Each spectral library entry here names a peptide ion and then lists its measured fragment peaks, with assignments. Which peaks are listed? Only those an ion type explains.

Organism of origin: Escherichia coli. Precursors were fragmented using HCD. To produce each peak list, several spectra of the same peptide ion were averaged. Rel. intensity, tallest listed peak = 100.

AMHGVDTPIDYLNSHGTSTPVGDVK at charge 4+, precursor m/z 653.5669
(183.149, 41) <int(PI-CO)>;
(211.144, 14) <int(PI)>;
(246.181, 53) <y2>;
(251.102, 18) <int(DY-CO)>;
(279.098, 14) <int(DY)>;
(307.679, 9) <y6²⁺>;
(326.171, 26) <int(PID)>;
(340.144, 17) <b3>;
(347.652, 11) <b7-H2O²⁺>;
(356.657, 9) <b7²⁺>;
(369.176, 27) <a4>;
(396.178, 30) <b8-H2O²⁺>;
(397.165, 13) <b4>;
(405.184, 36) <b8²⁺>;
(409.182, 11) <int(HGVD)>;
(418.229, 20) <y4>;
(468.241, 10) <a5>;
(496.233, 18) <b5>;
(510.232, 9) <b10-H2O²⁺>;
(549.284, 15) <y11²⁺>;
(592.798, 8) <y12²⁺>;
(611.260, 28) <b6>;
(614.351, 50) <y6>;
(633.985, 17) <y18³⁺>;
(649.820, 22) <y13²⁺>;
(650.332, 13) <y13²⁺ 13C>;
(684.312, 11) <a7>;
(694.297, 57) <b7-H2O>;
(706.362, 32) <y14²⁺>;
(712.307, 99) <b7>;
(787.894, 37) <y15²⁺>;
(802.432, 10) <y8>;
(836.410, 14) <y16-H2O²⁺>;
(836.900, 15) <y16-NH3²⁺>;
(845.407, 100) <y16²⁺>;
(901.950, 20) <y17²⁺>;
(903.473, 9) <y9>;
(950.477, 9) <y18²⁺>;
(960.499, 36) <y10>;
(1037.470, 13) <b10>;
(1097.559, 12) <y11>;
(1184.588, 8) <y12>;
(1298.634, 8) <y13>
ID confidence: high

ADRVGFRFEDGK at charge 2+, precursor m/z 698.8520
(129.103, 14) <y1-H2O>;
(147.113, 9) <y1>;
(204.135, 11) <y2>;
(326.145, 4) <b3-NH3>;
(343.172, 9) <b3>;
(539.776, 10) <b9²⁺>;
(597.290, 100) <b10²⁺>;
(605.821, 44) <y10²⁺>;
(625.799, 7) <b11²⁺>;
(689.850, 42) <parent-H2O²⁺>;
(690.344, 52) <parent-NH3²⁺>;
(955.465, 5) <y8>;
(1054.541, 8) <y9>;
(1176.549, 5) <b10-NH3>
ID confidence: high

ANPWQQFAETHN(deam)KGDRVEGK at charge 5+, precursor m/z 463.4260
(159.092, 57) <W immonium>;
(169.061, 91) <b2-NH3>;
(173.092, 38) <int(AE-CO)>;
(186.087, 100) <b2>;
(186.123, 27) <y2-H2O>;
(187.107, 22) <y2-NH3>;
(191.118, 38) <int(FA-CO)>;
(201.087, 33) <int(AE)>;
(204.134, 82) <y2>;
(219.113, 25) <int(FA)>;
(239.114, 36) <int(TH)>;
(253.093, 16) <int(HN(deam))>;
(256.144, 81) <int(PW-CO)>;
(283.141, 37) <b3>;
(284.140, 93) <int(PW)>;
(412.197, 54) <int(PWQ)>;
(414.547, 29) <y11³⁺>;
(444.748, 40) <y8²⁺>;
(469.223, 27) <b4>;
(481.240, 56) <y13³⁺>;
(502.263, 38) <y9²⁺>;
(530.262, 31) <y14³⁺>;
(540.255, 39) <int(PWQQ)>;
(570.792, 37) <y10²⁺>;
(621.317, 50) <y11²⁺>;
(676.831, 24) <y12-H2O²⁺>;
(721.356, 39) <y13²⁺>;
(760.394, 54) <y7>;
(888.491, 34) <y8>;
(1003.519, 34) <y9>
ID confidence: high